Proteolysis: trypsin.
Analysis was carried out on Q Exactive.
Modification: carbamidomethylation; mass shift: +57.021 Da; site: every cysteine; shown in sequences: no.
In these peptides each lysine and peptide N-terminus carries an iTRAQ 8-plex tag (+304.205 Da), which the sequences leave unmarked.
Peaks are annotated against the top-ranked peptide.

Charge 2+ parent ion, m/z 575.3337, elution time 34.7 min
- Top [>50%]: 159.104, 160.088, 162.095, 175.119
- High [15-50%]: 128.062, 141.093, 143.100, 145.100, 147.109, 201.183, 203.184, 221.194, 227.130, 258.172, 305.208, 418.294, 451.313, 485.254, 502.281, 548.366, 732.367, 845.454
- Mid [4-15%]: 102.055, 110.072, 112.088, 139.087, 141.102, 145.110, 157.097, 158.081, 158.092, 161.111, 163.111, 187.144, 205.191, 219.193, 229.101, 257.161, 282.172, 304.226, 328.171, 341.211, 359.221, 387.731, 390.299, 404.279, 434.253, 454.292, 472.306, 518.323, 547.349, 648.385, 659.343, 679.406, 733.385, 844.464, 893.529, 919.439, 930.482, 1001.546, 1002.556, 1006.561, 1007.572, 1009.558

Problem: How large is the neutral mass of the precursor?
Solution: In daltons, 1148.653, from (m/z − 1.00728) × 2.

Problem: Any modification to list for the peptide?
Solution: No reportable modification.

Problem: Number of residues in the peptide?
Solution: 7 residues in total.

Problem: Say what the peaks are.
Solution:
y1 +R 175.12
y4 +PMV 502.28
y6 +TE 732.37
b1 +L 418.29
b3 +TE 648.39
y1-NH3 158.09
y2-NH3 257.16
y4-NH3 485.25
a1 390.30
immonium E 102.06
immonium R-NH3 112.09

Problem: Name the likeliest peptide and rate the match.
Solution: LTEPMVR, 0.85; or something unlisted, 0.15

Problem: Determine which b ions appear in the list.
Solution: b1 and b3.

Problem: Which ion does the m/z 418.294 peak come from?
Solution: m/z 418.294 is b1: the first residue (L), charge 1+.

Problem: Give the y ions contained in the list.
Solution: y1, y4 and y6.

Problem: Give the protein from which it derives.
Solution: NADH-ubiquinone oxidoreductase 75 kDa subunit, mitochondrial (NDUFS1, P28331), residues 302 to 308.